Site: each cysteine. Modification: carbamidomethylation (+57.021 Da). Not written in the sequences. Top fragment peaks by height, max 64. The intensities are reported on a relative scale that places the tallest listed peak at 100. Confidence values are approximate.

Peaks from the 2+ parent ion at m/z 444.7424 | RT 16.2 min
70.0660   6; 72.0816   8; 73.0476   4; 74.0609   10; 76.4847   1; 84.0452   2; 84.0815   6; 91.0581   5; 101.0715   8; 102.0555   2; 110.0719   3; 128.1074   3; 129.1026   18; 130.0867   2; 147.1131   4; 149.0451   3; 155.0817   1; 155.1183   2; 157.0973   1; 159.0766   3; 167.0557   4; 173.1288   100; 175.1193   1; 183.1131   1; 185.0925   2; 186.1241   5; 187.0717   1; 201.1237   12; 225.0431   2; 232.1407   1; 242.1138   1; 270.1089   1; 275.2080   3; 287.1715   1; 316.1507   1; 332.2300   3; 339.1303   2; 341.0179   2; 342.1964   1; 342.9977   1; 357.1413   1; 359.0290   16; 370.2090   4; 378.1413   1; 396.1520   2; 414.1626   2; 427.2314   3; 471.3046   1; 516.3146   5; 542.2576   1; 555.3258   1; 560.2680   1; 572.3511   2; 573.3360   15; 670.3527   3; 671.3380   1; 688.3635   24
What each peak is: imm(P) (70.0660), imm(V) (72.0816), a1+ (74.0609), imm(K-NH3) (84.0815), y1-H2O+ (129.1026), y1-NH3+ (130.0867), y1+ (147.1131), internal-GP (155.0817), internal-PS-CO (157.0973), a2+ (173.1288), b2-H2O+ (183.1131), internal-PS (185.0925), internal-GK (186.1241), b2+ (201.1237), internal-GPS (242.1138), internal-DGP (270.1089), y2+ (275.2080), y6++ (287.1715), b3+ (316.1507), y3+ (332.2300), internal-DGPS (357.1413), internal-PSGK (370.2090), y5+ (516.3146), y6-H2O+ (555.3258), y6+ (573.3360), y7-H2O+ (670.3527), y7-NH3+ (671.3380), y7+ (688.3635)
Peptide: TVDGPSGKK 0.99
Precursor error: -1.1 ppm; Share of listed intensity explained: 75%; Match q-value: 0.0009; Measured neutral mass: 887.470 Da; Order taken from the database: T1-V2, P5-S6

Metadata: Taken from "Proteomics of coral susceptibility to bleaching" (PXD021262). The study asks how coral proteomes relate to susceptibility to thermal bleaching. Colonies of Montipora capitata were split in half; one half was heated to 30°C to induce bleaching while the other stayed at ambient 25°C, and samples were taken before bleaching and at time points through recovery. Sample conditions: organism: Montipora capitata; material: coral tissue and skeletal matrix. Digestion of the proteins employed trypsin. MS/MS on Q Exactive, fragmentation by HCD.